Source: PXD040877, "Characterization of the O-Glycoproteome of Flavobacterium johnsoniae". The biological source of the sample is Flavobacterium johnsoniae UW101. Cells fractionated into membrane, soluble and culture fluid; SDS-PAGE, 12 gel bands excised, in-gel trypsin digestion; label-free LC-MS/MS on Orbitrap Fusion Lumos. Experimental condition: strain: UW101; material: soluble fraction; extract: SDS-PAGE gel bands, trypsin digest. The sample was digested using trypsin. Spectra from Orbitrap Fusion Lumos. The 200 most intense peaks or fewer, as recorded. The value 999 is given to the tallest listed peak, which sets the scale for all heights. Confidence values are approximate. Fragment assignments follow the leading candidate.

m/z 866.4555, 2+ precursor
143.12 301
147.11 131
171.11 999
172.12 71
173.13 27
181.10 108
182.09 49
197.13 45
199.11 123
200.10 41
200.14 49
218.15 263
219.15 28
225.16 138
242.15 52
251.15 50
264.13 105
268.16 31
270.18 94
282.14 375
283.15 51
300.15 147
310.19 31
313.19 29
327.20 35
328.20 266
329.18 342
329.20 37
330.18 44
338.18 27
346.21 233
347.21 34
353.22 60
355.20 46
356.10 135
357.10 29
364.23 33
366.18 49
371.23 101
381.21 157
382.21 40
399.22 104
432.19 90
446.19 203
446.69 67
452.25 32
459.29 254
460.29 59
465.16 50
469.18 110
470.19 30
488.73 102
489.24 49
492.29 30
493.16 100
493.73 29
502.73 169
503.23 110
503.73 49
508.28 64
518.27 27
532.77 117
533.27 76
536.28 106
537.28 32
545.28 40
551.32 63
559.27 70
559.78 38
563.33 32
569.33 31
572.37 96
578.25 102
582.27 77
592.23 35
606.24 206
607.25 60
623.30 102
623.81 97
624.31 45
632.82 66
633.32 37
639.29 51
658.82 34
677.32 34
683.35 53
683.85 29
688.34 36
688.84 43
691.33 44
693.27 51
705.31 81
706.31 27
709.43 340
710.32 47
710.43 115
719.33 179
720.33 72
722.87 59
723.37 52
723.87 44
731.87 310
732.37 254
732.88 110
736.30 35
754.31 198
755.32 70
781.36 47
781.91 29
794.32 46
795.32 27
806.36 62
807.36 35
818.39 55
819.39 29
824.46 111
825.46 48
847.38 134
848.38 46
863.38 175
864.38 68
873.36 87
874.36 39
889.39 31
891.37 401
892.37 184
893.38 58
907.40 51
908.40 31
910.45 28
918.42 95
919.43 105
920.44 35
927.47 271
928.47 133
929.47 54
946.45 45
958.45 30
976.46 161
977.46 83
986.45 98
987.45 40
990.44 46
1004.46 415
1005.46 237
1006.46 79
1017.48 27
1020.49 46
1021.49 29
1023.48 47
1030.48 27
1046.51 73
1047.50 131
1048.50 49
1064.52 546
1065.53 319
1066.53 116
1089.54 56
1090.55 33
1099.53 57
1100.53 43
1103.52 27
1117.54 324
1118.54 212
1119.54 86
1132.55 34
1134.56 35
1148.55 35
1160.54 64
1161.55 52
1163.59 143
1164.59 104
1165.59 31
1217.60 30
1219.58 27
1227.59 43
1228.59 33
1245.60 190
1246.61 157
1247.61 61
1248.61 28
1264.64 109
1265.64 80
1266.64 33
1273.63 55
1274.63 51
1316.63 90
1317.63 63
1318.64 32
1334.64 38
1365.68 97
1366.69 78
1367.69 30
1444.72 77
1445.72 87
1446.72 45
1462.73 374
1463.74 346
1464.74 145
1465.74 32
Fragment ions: y1 at 147.11 | y2 at 218.15 | y3 at 346.21 | y4 at 459.29 | y5 at 572.37 | y6 at 709.43 | y7 at 824.46 | y8 at 927.47 | y9 at 1064.52 | y9++ at 532.77 | y10 at 1163.59 | y11 at 1264.64 | y11++ at 632.82 | y12 at 1365.68 | y12++ at 683.35 | y13 at 1462.73 | y13++ at 731.87 | b2 at 171.11 | b3 at 270.18 | b6 at 569.33 | b10 at 1023.48 | b11 at 1160.54 | b12 at 1273.63 | y2-H2O at 200.14 | y3-H2O at 328.20 | y3-NH3 at 329.18 | y8-NH3 at 910.45 | y9-H2O at 1046.51 | y9-NH3 at 1047.50 | y13-H2O at 1444.72 | y13-NH3 at 1445.72 | y13-H2O++ at 722.87 | b6-H2O at 551.32 | a2 at 143.12 | a11 at 1132.55 | internal PT-H2O at 181.10 | internal VP at 197.13 | internal PT at 199.11 | internal QA at 200.10 | internal IQ at 242.15 | internal HL at 251.15 | internal AVP at 268.16 | internal PTT-H2O at 282.14 | internal PTT at 300.15 | internal IQA at 313.19 | internal TVH at 338.18 | internal HCD at 356.10 | internal HLI at 364.23 | internal DHL at 366.18 | internal VPTT at 399.22 | internal CDHL at 469.18 | internal HLIQ at 492.29 | internal HCDH at 493.16 | internal PTTVH at 536.28 | internal PTTVHC at 639.29 | b2 13C at 172.12 | y2 13C at 219.15 | internal PTT-H2O 13C at 283.15 | y3-H2O 13C at 329.20 | y3-NH3 13C at 330.18 | y3 13C at 347.21 | internal HCD 13C at 357.10 | y4 13C at 460.29 | internal CDHL 13C at 470.19 | y9++ 13C at 533.27 | internal PTTVH 13C at 537.28 | y11++ 13C at 633.32 | y12++ 13C at 683.85 | y6 13C at 710.43 | y13-H2O++ 13C at 723.37 | y13-H2O++ 13C2 at 723.87 | y13++ 13C at 732.37 | y13++ 13C2 at 732.88 | y7 13C at 825.46 | y8 13C at 928.47 | y8 13C2 at 929.47 | y9-NH3 13C at 1048.50 | y9 13C at 1065.53 | y9 13C2 at 1066.53 | b11 13C at 1161.55 | y10 13C at 1164.59 | y10 13C2 at 1165.59 | y11 13C at 1265.64 | y11 13C2 at 1266.64 | b12 13C at 1274.63 | y12 13C at 1366.69 | y12 13C2 at 1367.69 | y13-NH3 13C at 1446.72 | y13 13C at 1463.74 | y13 13C2 at 1464.74 | y13 13C3 at 1465.74
Peptide call: VAVPTTVHCDHLIQAK
Certainty: 99%
Competing matches: -
Modified residues: none
Bonds covered: 14 of 15
Source protein: Aconitate hydratase A (Fjoh_1952, A5FII8)
Protein positions: 97-112
Precursor neutral mass: 1730.896 Da
Order not shown by the fragments: V1-A2